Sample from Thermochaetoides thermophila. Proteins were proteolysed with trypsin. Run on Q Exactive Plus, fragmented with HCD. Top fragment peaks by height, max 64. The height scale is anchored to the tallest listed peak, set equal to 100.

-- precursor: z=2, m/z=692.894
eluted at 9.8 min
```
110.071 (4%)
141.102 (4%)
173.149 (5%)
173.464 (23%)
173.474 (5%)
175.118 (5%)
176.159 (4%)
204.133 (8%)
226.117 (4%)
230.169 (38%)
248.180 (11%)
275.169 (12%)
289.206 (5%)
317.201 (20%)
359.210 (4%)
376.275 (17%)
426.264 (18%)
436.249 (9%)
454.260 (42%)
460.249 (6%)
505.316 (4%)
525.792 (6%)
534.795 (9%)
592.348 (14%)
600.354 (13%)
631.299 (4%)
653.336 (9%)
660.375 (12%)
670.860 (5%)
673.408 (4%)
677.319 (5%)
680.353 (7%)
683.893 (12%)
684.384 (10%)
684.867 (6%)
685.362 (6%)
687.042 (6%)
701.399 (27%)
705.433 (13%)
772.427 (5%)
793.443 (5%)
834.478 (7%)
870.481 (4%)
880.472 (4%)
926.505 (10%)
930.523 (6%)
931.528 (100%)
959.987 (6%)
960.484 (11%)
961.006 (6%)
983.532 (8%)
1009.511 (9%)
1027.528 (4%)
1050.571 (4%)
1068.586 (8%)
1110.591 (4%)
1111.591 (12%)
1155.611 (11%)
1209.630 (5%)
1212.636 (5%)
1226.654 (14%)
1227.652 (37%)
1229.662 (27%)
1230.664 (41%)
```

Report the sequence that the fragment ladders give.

Taking the precursor at m/z 692.894 with its charge of 2+, we get a neutral mass of 1383.773 Da.

y ions in order from the C-terminus, measured from water plus a proton (19.018):
y1 376.275: +357.257 = K(+229.16)
y2 505.316: +129.041 = E
y3 592.348: +87.032 = S
y4 705.433: +113.085 = L/I
y5 834.478: +129.045 = E
y6 931.528: +97.050 = P
y7 1068.586: +137.058 = H
From the last y ion up to MH+: 316.19 = S with the terminal +229.16

Beginning at a proton (1.007), read the b ions from the N-terminus:
b1 317.201: +316.194 = S with the terminal +229.16
b2 454.260: +137.059 = H
b4 680.353: +226.093 = a gap consistent with E + P
b5 793.443: +113.090 = L/I
b6 880.472: +87.029 = S
b7 1009.511: +129.039 = E
Subtract the last b ion from the whole peptide (MH+, less water): 357.26 = K(+229.16)

The matched peptide reads (tmt)-SHPELSEK(tmt) and has a calculated mass of 1383.776 Da. The ladders do not distinguish L from I.

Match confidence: very strong, 99%
Peak annotations:
H immonium	110.071
tag ion	230.169
a1	289.206
b1	317.201
y1	376.275
a2	426.264
b2-H2O	436.249
b2	454.260
y2	505.316
y7-H2O^2	525.792
y7^2	534.795
y3	592.348
b4	680.353
parent-H2O^2	683.893
parent-NH3^2	684.384
y4	705.433
b5	793.443
y5	834.478
b6	880.472
y6	931.528
b7	1009.511
y7-H2O	1050.571
y7	1068.586